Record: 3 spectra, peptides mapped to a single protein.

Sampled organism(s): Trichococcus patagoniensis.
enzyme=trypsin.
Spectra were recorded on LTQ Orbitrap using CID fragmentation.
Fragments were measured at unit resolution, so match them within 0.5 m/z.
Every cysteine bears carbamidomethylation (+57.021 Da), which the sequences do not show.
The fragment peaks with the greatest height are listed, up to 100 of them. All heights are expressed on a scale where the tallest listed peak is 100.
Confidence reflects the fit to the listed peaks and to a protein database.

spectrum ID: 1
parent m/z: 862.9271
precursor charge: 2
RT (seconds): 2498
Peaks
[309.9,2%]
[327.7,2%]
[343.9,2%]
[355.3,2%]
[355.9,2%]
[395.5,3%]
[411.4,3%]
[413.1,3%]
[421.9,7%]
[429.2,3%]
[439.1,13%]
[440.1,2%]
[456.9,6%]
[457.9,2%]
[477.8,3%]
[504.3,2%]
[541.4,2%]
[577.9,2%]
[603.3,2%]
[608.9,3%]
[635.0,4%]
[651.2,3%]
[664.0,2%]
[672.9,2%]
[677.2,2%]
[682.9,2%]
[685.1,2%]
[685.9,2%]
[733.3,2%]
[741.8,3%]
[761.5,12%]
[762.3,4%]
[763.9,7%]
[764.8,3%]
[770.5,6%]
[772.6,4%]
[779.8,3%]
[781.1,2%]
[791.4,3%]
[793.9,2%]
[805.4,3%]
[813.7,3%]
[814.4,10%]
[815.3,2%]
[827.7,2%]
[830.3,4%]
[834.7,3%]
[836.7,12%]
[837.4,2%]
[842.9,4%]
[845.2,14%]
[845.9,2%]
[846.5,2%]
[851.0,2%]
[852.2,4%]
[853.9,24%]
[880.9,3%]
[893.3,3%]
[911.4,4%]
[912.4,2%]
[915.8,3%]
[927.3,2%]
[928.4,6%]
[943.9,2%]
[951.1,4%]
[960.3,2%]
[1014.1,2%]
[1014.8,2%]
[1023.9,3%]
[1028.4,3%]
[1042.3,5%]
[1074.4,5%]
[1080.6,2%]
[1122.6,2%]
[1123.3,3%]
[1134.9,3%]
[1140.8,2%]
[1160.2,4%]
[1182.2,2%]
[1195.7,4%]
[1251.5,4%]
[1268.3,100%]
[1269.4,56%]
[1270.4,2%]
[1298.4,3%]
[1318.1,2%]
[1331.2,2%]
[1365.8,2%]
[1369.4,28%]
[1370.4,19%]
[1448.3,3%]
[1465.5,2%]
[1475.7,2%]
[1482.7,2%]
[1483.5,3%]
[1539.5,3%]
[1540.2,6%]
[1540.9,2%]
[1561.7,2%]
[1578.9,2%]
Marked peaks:
ion	m/z
y_5	651.2
y_6 +Y	814.4
y_7 +I	927.3
y_8 +D	1042.3
y_10 +PE	1268.3
y_11 +T	1369.4
y_12 +L	1482.7
y_13 +G	1539.5
b_9	911.4
b_10 +Y	1074.4
y_10-NH3	1251.5
y_13-H2O²⁺	761.5
b_5-H2O	439.1
b_9-H2O	893.3
b_14-NH3	1561.7
a_5	429.2
p-H2O²⁺	853.9
y_6 13C	815.3
b_9 13C	912.4
y_10 13C	1269.4
y_11 13C	1370.4
Assignment: GQGLTPEDIYFDELK [99%]

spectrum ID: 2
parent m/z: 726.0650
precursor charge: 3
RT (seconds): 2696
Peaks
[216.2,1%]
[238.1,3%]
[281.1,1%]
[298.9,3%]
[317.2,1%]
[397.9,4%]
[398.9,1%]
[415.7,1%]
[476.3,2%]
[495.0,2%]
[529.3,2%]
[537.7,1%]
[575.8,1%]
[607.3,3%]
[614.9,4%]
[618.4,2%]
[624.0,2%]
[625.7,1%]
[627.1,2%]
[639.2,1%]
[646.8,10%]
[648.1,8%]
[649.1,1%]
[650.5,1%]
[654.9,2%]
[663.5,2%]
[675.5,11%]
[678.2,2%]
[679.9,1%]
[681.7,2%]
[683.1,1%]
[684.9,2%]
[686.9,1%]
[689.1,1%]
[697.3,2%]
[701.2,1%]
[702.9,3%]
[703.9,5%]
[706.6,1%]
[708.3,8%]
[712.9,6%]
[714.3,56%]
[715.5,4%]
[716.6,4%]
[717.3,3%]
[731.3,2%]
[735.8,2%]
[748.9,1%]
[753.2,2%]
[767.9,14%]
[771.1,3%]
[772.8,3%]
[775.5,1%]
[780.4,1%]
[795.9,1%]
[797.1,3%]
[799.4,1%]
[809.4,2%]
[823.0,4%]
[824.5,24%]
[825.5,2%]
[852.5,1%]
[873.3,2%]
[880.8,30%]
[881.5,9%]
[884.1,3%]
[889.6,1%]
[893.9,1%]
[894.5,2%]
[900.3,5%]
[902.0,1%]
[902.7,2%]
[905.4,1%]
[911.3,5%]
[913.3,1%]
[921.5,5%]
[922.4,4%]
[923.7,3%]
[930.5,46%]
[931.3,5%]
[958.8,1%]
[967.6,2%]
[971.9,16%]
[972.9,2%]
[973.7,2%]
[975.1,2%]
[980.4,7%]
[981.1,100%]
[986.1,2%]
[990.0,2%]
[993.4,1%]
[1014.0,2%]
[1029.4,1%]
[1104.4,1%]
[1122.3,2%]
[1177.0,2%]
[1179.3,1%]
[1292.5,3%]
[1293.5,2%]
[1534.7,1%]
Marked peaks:
ion	m/z
y_11²⁺	646.8
y_13²⁺ +EI	767.9
y_14²⁺ +L	824.5
y_15²⁺ +L	880.8
y_16²⁺ +V	930.5
y_17²⁺ +T	981.1
b_5	529.3
b_14²⁺	771.1
y_17-H2O²⁺	971.9
b_12-H2O²⁺	648.1
Assignment: SQTVLLEIGLEEMPAKYVR [99%]

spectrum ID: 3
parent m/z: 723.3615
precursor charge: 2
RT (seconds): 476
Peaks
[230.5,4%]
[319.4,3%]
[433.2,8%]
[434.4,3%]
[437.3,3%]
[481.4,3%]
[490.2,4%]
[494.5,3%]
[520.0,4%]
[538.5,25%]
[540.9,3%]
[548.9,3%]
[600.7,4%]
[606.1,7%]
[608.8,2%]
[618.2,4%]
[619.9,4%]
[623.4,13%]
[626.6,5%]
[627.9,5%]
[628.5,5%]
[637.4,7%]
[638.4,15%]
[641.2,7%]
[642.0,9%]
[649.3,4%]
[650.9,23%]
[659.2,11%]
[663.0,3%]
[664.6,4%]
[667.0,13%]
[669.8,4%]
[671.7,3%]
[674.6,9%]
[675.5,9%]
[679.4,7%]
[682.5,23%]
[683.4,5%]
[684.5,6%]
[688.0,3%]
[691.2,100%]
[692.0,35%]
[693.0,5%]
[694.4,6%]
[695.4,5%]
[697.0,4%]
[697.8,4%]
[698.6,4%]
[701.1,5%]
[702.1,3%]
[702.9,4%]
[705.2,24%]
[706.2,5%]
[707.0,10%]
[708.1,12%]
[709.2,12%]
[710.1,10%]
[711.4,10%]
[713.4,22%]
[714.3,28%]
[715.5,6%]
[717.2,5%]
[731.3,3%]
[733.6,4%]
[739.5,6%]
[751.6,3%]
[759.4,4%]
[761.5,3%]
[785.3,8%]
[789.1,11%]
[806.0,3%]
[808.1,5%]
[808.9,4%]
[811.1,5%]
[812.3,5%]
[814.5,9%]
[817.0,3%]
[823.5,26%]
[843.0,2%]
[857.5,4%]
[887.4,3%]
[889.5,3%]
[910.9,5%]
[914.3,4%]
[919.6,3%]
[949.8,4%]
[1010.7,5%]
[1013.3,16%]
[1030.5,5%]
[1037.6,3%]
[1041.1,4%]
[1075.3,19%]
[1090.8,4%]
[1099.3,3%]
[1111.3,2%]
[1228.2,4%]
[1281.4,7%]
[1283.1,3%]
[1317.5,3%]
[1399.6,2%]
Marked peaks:
ion	m/z
y_4	433.2
y_7 +KM(ox)D	823.5
y_9 +HD	1075.3
y_9²⁺	538.5
y_11²⁺ +SI	638.4
y_12²⁺ +G	667.0
b_6	623.4
b_9 +KM(ox)D	1013.3
b_5-H2O	490.2
p-H2O²⁺	714.3
y_4 13C	434.4
Assignment: IGSIHDKM(ox)DNTAK [98%]

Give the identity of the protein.
Glycine--tRNA ligase beta subunit (glyS, A0A2T5IKB5).

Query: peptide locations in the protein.
SQTVLLEIGLEEMPAKYVR (2-20), GQGLTPEDIYFDELK (96-110), IGSIHDKMDNTAK (354-366).

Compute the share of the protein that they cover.
The coverage comes to 47 of 687 residues, or 7%.